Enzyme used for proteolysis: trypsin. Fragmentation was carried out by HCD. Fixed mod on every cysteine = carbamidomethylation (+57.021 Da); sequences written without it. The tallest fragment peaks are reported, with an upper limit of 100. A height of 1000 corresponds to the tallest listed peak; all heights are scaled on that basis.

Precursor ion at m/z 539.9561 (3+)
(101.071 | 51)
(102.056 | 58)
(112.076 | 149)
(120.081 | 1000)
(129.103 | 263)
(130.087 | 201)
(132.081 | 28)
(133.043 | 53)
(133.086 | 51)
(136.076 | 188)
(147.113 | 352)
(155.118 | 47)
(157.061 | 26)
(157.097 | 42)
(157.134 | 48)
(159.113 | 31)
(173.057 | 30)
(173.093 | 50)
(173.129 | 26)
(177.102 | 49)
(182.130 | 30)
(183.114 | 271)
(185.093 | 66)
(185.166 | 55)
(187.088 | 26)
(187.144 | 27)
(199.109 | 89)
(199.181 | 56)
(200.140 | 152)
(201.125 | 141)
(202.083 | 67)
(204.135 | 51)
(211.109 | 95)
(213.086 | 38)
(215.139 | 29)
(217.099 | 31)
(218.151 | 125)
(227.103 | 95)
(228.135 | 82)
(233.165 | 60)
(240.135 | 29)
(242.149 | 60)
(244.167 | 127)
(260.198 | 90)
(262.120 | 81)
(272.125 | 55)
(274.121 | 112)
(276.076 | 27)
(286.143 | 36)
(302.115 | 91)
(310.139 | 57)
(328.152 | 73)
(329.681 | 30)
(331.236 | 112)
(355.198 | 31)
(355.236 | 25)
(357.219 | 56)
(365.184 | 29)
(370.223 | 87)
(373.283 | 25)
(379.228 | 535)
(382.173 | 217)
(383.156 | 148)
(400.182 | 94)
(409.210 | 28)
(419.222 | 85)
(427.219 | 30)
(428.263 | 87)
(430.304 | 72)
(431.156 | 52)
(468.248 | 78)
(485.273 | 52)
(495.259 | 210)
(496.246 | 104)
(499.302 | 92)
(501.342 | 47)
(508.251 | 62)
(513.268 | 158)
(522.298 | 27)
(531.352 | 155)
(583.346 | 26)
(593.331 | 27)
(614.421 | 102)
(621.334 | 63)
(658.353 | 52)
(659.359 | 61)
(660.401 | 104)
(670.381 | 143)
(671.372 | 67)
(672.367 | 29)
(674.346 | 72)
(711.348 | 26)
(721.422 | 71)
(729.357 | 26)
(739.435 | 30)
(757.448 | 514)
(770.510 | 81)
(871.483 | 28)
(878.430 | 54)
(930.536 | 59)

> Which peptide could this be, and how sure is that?
1) QVGDIFSNPETVLAK (99%)

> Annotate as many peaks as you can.
mz,ion
101.07,a1
102.06,E immonium
120.08,F immonium
129.10,y1-18
130.09,y1-17
147.11,y1
157.10,int VG
173.06,int GD
199.11,int PE-28
200.14,a2
201.13,y2-17
202.08,int SN
211.11,b2-17
218.15,y2
227.10,int PE
228.14,b2
272.13,int VGD
286.14,int GDI
310.14,int PET-18
328.15,int PET
331.24,y3
370.22,y7-18(2+)
379.23,y7(2+)
382.17,b4-18
383.16,b4-17
400.18,b4
427.22,int PETV
430.30,y4
485.27,a5
495.26,b5-18
496.25,b5-17
513.27,b5
531.35,y5
658.35,y12-18(2+)
660.40,y6
729.36,b7-18
739.44,y7-18
757.45,y7

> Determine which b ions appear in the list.
b2, b4 and b5.

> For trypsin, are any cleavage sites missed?
No.